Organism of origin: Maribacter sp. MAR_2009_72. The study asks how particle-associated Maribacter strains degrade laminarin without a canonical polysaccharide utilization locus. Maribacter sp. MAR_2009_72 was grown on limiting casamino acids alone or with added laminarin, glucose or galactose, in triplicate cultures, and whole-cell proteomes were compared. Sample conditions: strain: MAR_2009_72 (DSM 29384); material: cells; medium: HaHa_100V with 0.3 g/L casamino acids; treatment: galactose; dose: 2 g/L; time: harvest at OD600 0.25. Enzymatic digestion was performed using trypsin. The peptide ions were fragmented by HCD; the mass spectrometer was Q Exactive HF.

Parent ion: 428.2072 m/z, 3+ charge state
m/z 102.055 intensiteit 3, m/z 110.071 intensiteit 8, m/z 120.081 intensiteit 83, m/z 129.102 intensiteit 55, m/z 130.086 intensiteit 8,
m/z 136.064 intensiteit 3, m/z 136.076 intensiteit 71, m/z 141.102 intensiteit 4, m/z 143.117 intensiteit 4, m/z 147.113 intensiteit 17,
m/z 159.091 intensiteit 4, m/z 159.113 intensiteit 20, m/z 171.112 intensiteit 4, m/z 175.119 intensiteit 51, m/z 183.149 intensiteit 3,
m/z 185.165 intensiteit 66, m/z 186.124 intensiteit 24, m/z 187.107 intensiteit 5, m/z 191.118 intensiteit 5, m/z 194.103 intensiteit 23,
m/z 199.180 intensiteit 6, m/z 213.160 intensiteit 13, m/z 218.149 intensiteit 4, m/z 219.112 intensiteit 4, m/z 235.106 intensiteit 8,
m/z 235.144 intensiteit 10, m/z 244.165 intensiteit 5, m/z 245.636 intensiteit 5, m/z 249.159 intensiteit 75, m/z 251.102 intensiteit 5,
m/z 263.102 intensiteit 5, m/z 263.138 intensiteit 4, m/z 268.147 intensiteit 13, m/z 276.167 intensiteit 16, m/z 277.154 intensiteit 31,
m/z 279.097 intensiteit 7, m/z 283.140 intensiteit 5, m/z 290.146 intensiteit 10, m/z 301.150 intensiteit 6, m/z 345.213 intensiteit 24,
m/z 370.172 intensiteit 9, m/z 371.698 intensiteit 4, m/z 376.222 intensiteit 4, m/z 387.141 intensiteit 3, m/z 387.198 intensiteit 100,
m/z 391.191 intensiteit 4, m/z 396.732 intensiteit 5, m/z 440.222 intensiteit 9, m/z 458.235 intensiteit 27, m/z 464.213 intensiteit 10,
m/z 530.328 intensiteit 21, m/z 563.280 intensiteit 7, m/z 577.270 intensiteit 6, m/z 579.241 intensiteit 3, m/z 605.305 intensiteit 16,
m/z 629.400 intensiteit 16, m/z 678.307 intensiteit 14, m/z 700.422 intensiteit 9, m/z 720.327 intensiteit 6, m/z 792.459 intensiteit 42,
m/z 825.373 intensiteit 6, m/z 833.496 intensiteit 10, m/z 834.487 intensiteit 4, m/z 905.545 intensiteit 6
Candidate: GKDYVDFAPDR [0.99]
Mods: none | Error: +0.6 ppm | Share of listed intensity explained: 49%
Fragment ions:
- y3, 387.198
- imm F, 120.081
- imm Y, 136.076
- y1, 175.119
- y4, 458.235
- b2, 186.124
- y3 2+, 194.103
- y5, 605.305
- b6, 678.307
- b4, 464.213
- y2, 290.146
- YV-CO internal, 235.144
- y3-NH3, 370.172
- y4-H2O, 440.222
- DF-CO internal, 235.106
- b5, 563.280
- DY internal, 279.097
- b3, 301.150
- y6, 720.327
- b7, 825.373
- DY-CO internal, 251.102
- b3-H2O, 283.140
- FA-CO internal, 191.118
- DF internal, 263.102
- FA internal, 219.112
- YV internal, 263.138
Likely also present: VIYIYVGKPTK, charge 3, m/z 427.59; its peaks: y1 147.113, b2 213.160, y3 345.213, b3 376.222, y5 530.328, y6 629.400, y7 792.459, y8 905.545